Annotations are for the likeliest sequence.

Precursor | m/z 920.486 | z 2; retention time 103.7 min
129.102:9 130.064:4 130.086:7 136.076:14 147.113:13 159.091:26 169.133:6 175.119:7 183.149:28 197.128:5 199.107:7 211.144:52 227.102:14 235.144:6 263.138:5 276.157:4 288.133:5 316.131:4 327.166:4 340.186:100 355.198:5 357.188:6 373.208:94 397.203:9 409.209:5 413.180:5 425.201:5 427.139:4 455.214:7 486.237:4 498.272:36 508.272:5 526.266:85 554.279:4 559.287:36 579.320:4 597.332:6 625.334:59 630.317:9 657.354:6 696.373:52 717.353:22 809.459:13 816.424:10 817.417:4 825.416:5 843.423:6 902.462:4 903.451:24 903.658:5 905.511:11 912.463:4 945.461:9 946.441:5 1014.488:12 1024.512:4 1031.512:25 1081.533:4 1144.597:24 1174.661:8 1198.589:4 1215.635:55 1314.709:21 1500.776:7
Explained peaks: y1 147.113, y2 276.157, y3 373.208, y4 559.287, y5 630.317, y6 717.353, y7 816.424, y8 903.451, y9 1031.512, y10 1144.597, y11 1215.635, y12 1314.709, y13 1500.776, b2 211.144, b3 340.186, b4 526.266, b5 625.334, b6 696.373, b7 809.459, y1-18 129.102, y1-17 130.086, y3-18 355.198, y9-17 1014.488, a2 183.149, a4 498.272, int. PE-28 199.107, int. PE 227.102, int. EW-28 288.133, int. EW 316.131, int. WPE 413.180, int. AEWV 486.237, W immonium 159.091
Proposed peptides:
1. (+26.02)-LAEWVAIQSVSAWPEK, 90%
Modified residues: an acetaldehyde adduct on the N-terminus | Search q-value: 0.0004 | Protein match: Cytosolic non-specific dipeptidase (Cndp2, Q9D1A2) | Protein positions: 22-37 | Residues the ladder does not order: L1-A2

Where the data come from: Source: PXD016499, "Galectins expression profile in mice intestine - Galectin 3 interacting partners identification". Sample source (organism): Mus musculus. Recorded for this sample: strain: C57BL/6; material: jejunum enterocytes. Proteins were digested with trypsin. Fragmentation = HCD.